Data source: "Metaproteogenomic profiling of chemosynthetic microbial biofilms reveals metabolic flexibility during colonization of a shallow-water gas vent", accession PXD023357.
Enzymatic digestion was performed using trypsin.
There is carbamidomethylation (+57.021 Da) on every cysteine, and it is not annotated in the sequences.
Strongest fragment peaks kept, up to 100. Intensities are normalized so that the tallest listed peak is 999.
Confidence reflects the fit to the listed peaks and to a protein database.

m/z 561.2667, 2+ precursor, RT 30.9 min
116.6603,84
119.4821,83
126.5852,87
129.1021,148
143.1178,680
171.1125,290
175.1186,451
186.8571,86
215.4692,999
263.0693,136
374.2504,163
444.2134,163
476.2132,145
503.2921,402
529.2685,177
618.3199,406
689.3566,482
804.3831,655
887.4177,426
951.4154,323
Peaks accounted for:
175.1186  y1 +R
374.2504  y3 +AK
503.2921  y4 +E
618.3199  y5 +D
689.3566  y6 +A
804.3831  y7 +D
951.4154  y8 +M(ox)
476.2132  y8(2+)
171.1125  b2 +GL
887.4177  y8-CH4SO
444.2134  y8-CH4SO(2+)
143.1178  a2
529.2685  precursor-CH4SO(2+)
263.0693  int. M(ox)D
Likeliest peptide: GLM(ox)DADEAKR
Assignment confidence: 0.99
Runners-up: none close
Mods: oxidation on M3 | Calculated mass: 1120.5183 Da | Share of listed intensity explained: 77% | Bonds covered: 7 of 9 | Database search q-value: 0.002 | Order taken from the database: G1-L2, A8-K9